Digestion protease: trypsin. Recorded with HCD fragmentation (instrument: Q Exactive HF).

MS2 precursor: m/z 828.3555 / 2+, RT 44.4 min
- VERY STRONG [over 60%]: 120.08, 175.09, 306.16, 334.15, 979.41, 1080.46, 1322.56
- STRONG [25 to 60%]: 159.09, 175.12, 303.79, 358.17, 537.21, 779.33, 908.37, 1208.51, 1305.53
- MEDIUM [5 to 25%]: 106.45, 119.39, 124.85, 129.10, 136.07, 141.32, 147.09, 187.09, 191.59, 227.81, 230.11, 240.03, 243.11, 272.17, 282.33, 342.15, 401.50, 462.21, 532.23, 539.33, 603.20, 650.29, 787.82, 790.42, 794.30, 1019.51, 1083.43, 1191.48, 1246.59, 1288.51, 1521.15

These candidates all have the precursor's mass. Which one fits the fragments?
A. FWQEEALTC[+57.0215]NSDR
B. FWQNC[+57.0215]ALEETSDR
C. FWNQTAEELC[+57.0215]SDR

FWNQTAEELC[+57.0215]SDR, candidate C. b and y ion matches: 4 for A, 5 for B and 10 for C.

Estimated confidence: very strong, 99%
Explained peaks: immonium F 120.08; immonium W 159.09; y1+ 175.12; int(QT) 230.11; int(NQ) 243.11; a2+ 306.16; b2+ 334.15; y4+ 537.21; y5+ 650.29; y6+ 779.33; y7+ 908.37; y8+ 979.41; y9+ 1080.46; y10-NH3+ 1191.48; y10+ 1208.51; y11-NH3+ 1305.53; y11+ 1322.56